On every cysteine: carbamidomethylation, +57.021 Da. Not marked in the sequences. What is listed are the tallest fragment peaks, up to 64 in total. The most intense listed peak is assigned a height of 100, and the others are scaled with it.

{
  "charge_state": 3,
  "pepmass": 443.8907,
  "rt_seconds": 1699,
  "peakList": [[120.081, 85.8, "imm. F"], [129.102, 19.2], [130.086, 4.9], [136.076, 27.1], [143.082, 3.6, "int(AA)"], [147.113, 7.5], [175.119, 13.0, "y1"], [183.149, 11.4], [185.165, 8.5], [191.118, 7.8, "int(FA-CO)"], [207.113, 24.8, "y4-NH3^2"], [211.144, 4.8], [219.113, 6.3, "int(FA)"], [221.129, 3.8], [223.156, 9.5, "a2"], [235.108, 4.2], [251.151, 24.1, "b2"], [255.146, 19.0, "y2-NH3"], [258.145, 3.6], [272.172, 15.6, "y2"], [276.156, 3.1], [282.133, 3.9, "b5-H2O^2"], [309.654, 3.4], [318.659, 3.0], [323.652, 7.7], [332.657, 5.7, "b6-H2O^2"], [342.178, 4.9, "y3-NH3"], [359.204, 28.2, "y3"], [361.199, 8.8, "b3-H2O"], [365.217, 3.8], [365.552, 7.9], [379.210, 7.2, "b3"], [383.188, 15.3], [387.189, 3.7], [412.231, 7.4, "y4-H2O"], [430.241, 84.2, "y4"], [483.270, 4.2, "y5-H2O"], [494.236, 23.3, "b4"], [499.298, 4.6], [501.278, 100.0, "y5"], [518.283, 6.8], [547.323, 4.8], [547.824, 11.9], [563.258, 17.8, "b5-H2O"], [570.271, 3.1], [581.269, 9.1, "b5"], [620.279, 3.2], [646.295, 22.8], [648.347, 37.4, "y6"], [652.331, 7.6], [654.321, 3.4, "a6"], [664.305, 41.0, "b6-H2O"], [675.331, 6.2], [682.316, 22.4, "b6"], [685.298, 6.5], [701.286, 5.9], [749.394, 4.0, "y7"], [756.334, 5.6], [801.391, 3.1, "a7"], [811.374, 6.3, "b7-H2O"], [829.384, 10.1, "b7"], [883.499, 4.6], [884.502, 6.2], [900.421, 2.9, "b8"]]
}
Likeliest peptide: HLQDSTFAASPR (prob. 99%)
Intensity explained: 73% | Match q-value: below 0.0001 | Precursor neutral mass: 1328.650 Da | Residues the ladder does not order: H1-L2

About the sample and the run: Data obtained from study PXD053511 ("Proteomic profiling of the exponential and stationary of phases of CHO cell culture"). This one is from Cricetulus griseus. Recorded for this sample: strain: CHO-K1GS (non-antibody producing); material: cell pellet; medium: CD FortiCHO with 4 mM L-glutamine; treatment: cycloheximide before harvest; dose: 100 µg/ml for 5 min; time: 96 h (exponential phase). Digest: trypsin. The mass spectrometer used was Orbitrap Eclipse, with HCD as the fragmentation method.